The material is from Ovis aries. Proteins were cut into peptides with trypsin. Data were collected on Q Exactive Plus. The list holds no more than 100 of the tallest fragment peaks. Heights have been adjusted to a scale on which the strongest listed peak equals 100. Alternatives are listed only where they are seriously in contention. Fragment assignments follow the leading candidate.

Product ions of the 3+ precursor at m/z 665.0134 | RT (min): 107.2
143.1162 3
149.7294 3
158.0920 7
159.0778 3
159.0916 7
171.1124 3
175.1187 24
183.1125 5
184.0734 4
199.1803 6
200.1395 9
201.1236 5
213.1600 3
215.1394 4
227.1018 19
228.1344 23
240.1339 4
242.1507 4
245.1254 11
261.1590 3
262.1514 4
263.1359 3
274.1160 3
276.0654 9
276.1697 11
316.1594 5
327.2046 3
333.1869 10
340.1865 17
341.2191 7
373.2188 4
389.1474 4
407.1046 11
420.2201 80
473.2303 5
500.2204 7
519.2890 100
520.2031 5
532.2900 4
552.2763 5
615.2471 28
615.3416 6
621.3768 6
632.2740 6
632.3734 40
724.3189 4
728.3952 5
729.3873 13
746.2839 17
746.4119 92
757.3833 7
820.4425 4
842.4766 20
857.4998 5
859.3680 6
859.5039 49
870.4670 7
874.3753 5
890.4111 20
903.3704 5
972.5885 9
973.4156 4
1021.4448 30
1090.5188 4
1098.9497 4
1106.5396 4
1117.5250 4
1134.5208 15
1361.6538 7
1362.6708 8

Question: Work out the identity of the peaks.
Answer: 158.0920: y1-NH3+; 159.0778: internal SA; 175.1187: y1+; 200.1395: internal LN-CO; 213.1600: internal LV; 227.1018: internal PE; 228.1344: internal LN; 245.1254: y2-NH3+; 262.1514: y2+; 276.0654: internal C(cam)D; 276.1697: b2+; 316.1594: y3-NH3+; 327.2046: internal NLV; 333.1869: y3+; 340.1865: internal PEI; 341.2191: internal ILN; 373.2188: b3+; 389.1474: internal IC(cam)D; 407.1046: internal C(cam)DM; 420.2201: y4+; 519.2890: y5+; 615.2471: internal PEIC(cam)D; 615.3416: b5+; 632.3734: y6+; 728.3952: y7-H2O+; 729.3873: y7-NH3+; 746.2839: internal PEIC(cam)DM; 746.4119: y7+; 757.3833: b6-H2O+; 842.4766: y8-NH3+; 859.5039: y8+; 890.4111: b7+; 972.5885: y9+; 1021.4448: b8+; 1106.5396: a9+; 1117.5250: b9-NH3+; 1134.5208: b9+; 1361.6538: b11+

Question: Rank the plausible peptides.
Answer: {"FKPEIC(cam)DMILNLVSASR": "99%"}